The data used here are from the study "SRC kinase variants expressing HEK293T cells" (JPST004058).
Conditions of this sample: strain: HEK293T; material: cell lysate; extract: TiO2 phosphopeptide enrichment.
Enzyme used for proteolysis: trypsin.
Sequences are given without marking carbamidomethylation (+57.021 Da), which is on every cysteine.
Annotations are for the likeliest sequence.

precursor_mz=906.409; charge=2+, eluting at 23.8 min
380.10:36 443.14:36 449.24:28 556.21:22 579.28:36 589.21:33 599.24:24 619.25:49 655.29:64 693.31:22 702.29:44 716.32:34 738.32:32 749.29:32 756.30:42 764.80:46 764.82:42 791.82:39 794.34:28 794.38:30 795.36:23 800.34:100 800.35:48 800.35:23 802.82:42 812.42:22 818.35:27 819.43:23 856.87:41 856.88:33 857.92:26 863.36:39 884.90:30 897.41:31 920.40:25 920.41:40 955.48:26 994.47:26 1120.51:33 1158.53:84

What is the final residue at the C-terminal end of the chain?
Residue: arginine (R).

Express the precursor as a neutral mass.
Result 1810.803 Da; calc: (m/z − 1.00728) × 2.

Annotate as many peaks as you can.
{"y3": 449.24, "y5": 693.31, "y8": 994.47, "y9²⁺": 579.28, "y11²⁺": 764.82, "y12²⁺": 800.34, "y13²⁺": 856.88, "b5": 655.29, "b6": 818.35, "y11-NH3²⁺": 756.30, "y12-NH3²⁺": 791.82, "parent-H2O²⁺": 897.41, "LAQY(+79.97) internal": 556.21}

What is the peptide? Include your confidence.
VLAQY(+79.97)YTVTDEHHR
Match confidence: highly likely, 90%
Could also be: VLAQYY(+79.97)TVTDEHHR [less likely, 10%]

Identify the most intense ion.
The ion y12²⁺ gives the peak at m/z 800.34; it corresponds to the last 12 residues (AQYYTVTDEHHR), charge 2+.